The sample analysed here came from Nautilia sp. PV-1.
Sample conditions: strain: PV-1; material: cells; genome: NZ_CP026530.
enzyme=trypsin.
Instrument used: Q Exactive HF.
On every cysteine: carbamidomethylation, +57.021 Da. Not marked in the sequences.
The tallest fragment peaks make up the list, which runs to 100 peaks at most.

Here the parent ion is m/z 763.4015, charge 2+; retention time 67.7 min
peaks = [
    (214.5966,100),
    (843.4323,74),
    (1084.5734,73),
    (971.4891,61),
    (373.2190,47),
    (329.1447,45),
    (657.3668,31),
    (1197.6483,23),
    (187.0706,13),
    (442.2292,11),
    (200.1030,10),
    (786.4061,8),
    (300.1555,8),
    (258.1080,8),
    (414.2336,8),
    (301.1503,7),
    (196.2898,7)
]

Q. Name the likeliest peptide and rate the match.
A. AAGEILQGEGQVPTR, 99%

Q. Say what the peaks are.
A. int GE at 187.0706; b3 at 200.1030; int AGE at 258.1080; int GEI at 300.1555; a4 at 301.1503; b4 at 329.1447; y3 at 373.2190; a5 at 414.2336; b5 at 442.2292; y6 at 657.3668; y7 at 786.4061; y8 at 843.4323; y9 at 971.4891; y10 at 1084.5734; y11 at 1197.6483

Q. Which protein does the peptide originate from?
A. Aconitate hydratase B (acnB, B9L6J0, Nautilia profundicola), residues 720 to 734.

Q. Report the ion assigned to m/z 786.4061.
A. m/z 786.4061 corresponds to y7, i.e. the last 7 residues (EGQVPTR), charge 1+.